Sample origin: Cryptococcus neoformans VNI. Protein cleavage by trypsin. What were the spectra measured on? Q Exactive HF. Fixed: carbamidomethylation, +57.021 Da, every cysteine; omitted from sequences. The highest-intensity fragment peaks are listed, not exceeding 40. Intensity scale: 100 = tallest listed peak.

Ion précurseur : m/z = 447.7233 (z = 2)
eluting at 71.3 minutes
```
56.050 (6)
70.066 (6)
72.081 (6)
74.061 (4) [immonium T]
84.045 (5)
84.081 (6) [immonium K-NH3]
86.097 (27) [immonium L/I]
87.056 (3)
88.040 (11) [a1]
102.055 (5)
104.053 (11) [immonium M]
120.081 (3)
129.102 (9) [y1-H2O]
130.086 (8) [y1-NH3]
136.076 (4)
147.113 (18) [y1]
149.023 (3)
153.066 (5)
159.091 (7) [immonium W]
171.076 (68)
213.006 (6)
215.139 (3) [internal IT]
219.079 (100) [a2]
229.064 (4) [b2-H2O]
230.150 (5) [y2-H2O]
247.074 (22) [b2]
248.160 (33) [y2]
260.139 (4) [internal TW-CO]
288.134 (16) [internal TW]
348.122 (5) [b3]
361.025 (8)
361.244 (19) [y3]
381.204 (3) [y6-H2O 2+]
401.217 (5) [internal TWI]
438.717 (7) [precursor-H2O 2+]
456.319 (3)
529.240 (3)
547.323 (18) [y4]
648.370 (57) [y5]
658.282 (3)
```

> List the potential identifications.
DMTWITK (confidence 0.99)

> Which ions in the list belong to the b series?
b2 and b3.

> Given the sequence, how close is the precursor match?
m/z calculated: 447.7231. Resulting error: +0.4 ppm.

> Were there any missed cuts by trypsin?
The peptide contains none.